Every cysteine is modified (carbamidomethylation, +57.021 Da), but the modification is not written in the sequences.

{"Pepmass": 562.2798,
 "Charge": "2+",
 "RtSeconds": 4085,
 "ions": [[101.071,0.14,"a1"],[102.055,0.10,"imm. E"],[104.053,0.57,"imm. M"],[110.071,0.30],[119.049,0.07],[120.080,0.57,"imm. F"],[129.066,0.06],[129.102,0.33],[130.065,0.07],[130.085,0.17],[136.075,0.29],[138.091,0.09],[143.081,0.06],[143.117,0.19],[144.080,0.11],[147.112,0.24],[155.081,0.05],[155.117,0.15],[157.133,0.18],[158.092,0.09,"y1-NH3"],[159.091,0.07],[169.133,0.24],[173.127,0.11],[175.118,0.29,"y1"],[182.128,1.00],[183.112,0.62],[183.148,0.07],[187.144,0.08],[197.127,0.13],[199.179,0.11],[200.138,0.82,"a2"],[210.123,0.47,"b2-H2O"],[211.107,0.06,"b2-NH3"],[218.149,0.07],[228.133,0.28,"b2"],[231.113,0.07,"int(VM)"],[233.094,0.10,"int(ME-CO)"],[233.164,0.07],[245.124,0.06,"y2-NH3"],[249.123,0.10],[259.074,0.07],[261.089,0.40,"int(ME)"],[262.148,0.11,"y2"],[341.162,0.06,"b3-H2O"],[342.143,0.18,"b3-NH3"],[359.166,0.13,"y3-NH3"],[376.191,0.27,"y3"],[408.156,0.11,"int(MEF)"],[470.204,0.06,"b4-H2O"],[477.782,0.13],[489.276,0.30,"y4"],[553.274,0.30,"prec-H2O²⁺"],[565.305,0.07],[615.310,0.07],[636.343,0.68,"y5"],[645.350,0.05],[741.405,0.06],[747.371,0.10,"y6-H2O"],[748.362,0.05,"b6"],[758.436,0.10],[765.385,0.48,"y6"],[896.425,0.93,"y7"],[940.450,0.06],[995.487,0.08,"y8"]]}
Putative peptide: QVMEFINSR
Reliability: 0.99
Chemical formula: C48H78N14O15S
Precursor error: -3.7 ppm
Cleavages seen: 8 of 8
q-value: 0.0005
Measured neutral mass: 1122.545 Da
Residues whose order the peaks leave open: none

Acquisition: Digestion enzyme: trypsin. The spectra come from Q Exactive, and fragmentation was by HCD.